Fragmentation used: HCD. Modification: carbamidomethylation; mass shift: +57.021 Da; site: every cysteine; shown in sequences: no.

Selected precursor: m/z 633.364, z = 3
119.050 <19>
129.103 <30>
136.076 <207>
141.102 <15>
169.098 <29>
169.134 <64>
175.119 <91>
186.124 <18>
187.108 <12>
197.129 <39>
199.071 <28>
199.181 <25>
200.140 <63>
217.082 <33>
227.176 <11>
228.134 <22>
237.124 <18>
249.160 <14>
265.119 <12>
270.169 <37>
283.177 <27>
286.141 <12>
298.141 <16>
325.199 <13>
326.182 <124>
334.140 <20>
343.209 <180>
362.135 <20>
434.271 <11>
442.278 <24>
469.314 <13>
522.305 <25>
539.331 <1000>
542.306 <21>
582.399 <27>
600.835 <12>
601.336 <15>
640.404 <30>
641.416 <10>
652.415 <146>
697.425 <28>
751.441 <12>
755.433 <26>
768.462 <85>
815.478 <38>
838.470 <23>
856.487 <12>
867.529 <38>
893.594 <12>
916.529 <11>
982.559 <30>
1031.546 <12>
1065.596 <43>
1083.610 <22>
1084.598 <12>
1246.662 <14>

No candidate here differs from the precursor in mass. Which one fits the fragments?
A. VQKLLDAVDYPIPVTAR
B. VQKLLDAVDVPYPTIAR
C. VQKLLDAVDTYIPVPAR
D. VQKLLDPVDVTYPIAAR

C, that is, VQKLLDAVDTYIPVPAR. Looking at matched b and y ions, we get 12 for A, 12 for B, 21 for C and 6 for D.

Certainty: high, 99%
Annotated peaks: [(136.076, "Y immonium"), (141.102, "internal PA-CO"), (169.098, "internal PA"), (169.134, "internal PV-CO"), (175.119, "y1+"), (197.129, "internal PV"), (199.071, "internal DT-H2O"), (199.181, "internal LL-CO"), (200.140, "a2+"), (217.082, "internal DT"), (227.176, "internal LL"), (228.134, "b2+"), (237.124, "internal TY-CO"), (265.119, "internal TY"), (270.169, "y5++"), (286.141, "internal DAV"), (325.199, "y3-H2O+"), (326.182, "y3-NH3+"), (343.209, "y3+"), (434.271, "b8++"), (442.278, "y4+"), (469.314, "b4+"), (522.305, "y5-NH3+"), (539.331, "y5+"), (542.306, "b10++"), (582.399, "b5+"), (601.336, "y11++"), (652.415, "y6+"), (697.425, "b6+"), (751.441, "b7-NH3+"), (768.462, "b7+"), (815.478, "y7+"), (867.529, "b8+"), (916.529, "y8+"), (982.559, "b9+"), (1031.546, "y9+"), (1065.596, "b10-H2O+"), (1083.610, "b10+"), (1246.662, "b11+")]